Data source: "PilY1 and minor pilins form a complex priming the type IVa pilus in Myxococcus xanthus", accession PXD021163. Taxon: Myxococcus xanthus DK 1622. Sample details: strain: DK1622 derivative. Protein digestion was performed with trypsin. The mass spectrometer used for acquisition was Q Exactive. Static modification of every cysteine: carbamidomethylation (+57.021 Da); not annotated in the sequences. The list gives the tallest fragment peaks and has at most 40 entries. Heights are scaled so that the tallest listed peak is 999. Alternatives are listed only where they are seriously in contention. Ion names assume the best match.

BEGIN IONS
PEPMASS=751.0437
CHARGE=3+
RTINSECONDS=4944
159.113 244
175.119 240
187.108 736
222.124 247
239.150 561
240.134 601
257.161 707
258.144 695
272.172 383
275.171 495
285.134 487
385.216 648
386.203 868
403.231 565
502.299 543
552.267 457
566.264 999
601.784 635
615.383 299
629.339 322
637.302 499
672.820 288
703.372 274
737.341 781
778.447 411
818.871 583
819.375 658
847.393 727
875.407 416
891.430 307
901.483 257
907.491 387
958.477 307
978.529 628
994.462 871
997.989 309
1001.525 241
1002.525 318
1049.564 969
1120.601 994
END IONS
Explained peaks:
- y2 +QK, 275.171
- y3 +Q, 403.231
- y4 +V, 502.299
- y5 +L, 615.383
- y6 +Y, 778.447
- y7 +E, 907.491
- y8 +A, 978.529
- y9 +A, 1049.564
- y10 +A, 1120.601
- y11^2+ +H, 629.339
- y15^2+, 891.430
- y17^2+ +NV, 997.989
- b2 +KQ, 257.161
- b7, 847.393
- b8 +F, 994.462
- b9^2+ +H, 566.264
- b10^2+ +A, 601.784
- b11^2+ +A, 637.302
- b12^2+ +A, 672.820
- b13^2+ +E, 737.341
- b14^2+ +Y, 818.871
- y2-17, 258.144
- y3-17, 386.203
- b2-18, 239.150
- b2-17, 240.134
- int. FH, 285.134
- b14^2+ isotope, 819.375
Ranking:
  KQNVFDDFHAAAEYLVQQK, probability 0.99
PTMs: none; Calculated monoisotopic mass: 2250.1069 Da; Backbone bonds with an ion: 13 of 18; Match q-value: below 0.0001; Protein match: prolyl oligopeptidase (pep, Q1DAS8); Position in protein: 502-520; Measured neutral mass: 2250.109 Da